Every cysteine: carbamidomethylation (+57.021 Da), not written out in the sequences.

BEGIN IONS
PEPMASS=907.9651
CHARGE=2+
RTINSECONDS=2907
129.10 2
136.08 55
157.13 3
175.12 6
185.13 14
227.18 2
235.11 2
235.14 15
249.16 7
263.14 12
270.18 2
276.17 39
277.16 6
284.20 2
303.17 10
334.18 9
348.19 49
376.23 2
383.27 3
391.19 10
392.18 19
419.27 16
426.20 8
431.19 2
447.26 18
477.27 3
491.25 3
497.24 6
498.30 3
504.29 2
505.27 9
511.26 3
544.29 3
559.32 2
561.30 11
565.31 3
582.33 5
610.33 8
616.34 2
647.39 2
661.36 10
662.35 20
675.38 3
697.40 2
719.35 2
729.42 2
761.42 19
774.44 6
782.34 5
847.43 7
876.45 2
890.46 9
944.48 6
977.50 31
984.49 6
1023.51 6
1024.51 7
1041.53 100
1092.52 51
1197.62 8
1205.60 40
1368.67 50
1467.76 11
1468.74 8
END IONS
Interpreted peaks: [(175.12, "y1+ +R"), (276.17, "y2+ +T"), (391.19, "y3+ +D"), (561.30, "y5+ +GL"), (662.35, "y6+ +T"), (761.42, "y7+ +V"), (890.46, "y8+ +E"), (977.50, "y9+ +S"), (1092.52, "y10+ +D"), (1205.60, "y11+ +L"), (1368.67, "y12+ +Y"), (1467.76, "y13+ +V"), (185.13, "b2+ +LA"), (348.19, "b3+ +Y"), (447.26, "b4+ +V"), (610.33, "b5+ +Y"), (157.13, "a2+"), (419.27, "a4+"), (582.33, "a5+"), (235.11, "internal AY"), (235.14, "internal YV-CO"), (249.16, "internal YL-CO"), (263.14, "internal YV"), (277.16, "internal YL"), (334.18, "internal AYV"), (376.23, "internal VYL"), (392.18, "internal YLD"), (426.20, "internal YVY"), (491.25, "internal VYLD"), (497.24, "internal AYVY"), (136.08, "Y immonium")]
Best match: LAYVYLDSEVTGLDTR
Conf.: very strong
PTMs: none; Backbone bonds with an ion: 13 of 15; From protein: 1-aminocyclopropane-1-carboxylate synthase-like protein 1 (ACCS, Q96QU6); Location: 210-225; Species: Homo sapiens

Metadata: The sample was prepared from Homo sapiens. Proteins were proteolysed with trypsin. For these spectra the fragmentation method was HCD.